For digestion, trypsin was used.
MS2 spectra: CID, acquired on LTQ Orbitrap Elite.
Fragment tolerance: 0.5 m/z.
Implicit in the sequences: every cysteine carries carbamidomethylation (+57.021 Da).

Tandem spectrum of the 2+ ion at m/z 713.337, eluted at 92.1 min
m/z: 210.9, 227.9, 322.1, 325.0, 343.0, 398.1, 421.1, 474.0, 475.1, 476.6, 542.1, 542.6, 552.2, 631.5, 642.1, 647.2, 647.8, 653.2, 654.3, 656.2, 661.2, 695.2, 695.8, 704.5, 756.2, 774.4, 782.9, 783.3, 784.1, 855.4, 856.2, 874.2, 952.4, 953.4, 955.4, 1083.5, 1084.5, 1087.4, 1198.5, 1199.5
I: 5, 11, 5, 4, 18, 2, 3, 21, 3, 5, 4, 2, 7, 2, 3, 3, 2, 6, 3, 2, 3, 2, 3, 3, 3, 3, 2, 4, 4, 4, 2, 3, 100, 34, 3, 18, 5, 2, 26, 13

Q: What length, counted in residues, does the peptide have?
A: 12 residues in total.

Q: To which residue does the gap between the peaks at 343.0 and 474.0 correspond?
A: The distance between the peaks is 131.0, which fits the residue mass of methionine (M), 131.0.

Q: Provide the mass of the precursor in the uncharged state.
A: Mass (neutral) 1424.659 Da, computed as (m/z − 1.00728) × 2.

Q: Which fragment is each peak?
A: 210.9 b(2)-NH3 | 227.9 b(2) | 322.1 y(2) | 325.0 b(3)-H2O | 343.0 b(3) | 421.1 y(3) | 474.0 b(4) | 475.1 b(4) isotope | 476.6 y(8)++ | 542.1 y(9)++ | 552.2 y(4) | 642.1 b(6) | 653.2 y(5) | 654.3 y(5) isotope | 656.2 y(11)++ | 756.2 b(7)-NH3 | 855.4 y(7) | 874.2 b(8) | 952.4 y(8) | 953.4 y(8) isotope | 1083.5 y(9) | 1084.5 y(9) isotope | 1087.4 b(10)-NH3 | 1198.5 y(10) | 1199.5 y(10) isotope

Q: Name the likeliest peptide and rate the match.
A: NLDMPAMTMVFR
Confidence: 99%

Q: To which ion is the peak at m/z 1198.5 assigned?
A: Ion: y(10). m/z: 1198.5. Corresponds to the last 10 residues (DMPAMTMVFR), charge 1+.

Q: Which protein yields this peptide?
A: Cu/Ag efflux protein CusF (GGI64_005400, A0A7Z0E3U2, Rhizobium leguminosarum), residues 53 to 64; the same sequence is also encoded elsewhere (other genes: 14).